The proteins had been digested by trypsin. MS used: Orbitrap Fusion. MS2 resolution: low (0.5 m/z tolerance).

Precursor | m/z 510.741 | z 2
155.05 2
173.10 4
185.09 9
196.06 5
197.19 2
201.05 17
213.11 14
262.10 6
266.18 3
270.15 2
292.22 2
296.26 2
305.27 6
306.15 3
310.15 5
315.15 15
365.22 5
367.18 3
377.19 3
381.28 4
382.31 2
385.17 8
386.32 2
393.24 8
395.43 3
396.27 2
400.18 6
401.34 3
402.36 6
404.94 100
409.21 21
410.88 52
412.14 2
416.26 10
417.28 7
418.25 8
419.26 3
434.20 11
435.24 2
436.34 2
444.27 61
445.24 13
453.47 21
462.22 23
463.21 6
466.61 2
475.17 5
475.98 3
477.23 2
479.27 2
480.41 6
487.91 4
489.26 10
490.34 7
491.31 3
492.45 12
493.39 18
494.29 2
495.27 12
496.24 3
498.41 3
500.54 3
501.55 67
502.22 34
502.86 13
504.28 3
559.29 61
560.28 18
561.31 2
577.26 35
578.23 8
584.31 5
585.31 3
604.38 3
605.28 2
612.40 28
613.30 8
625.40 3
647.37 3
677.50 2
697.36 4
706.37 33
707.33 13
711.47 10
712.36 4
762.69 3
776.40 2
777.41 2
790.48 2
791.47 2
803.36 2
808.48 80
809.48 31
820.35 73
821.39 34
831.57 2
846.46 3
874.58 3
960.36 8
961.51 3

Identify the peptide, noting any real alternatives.
AENFDPTAR
Reliability: 99%

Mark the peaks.
m/z 173.10: a2
m/z 201.05: b2
m/z 315.15: b3
m/z 410.88: y7++
m/z 434.20: a4
m/z 444.27: y4
m/z 445.24: y4 iso1
m/z 462.22: b4
m/z 463.21: b4 iso1
m/z 501.55: parent-H2O++
m/z 559.29: y5
m/z 560.28: y5 iso1
m/z 577.26: b5
m/z 578.23: b5 iso1
m/z 706.37: y6
m/z 707.33: y6 iso1
m/z 803.36: y7-NH3
m/z 820.35: y7
m/z 821.39: y7 iso1
m/z 846.46: b8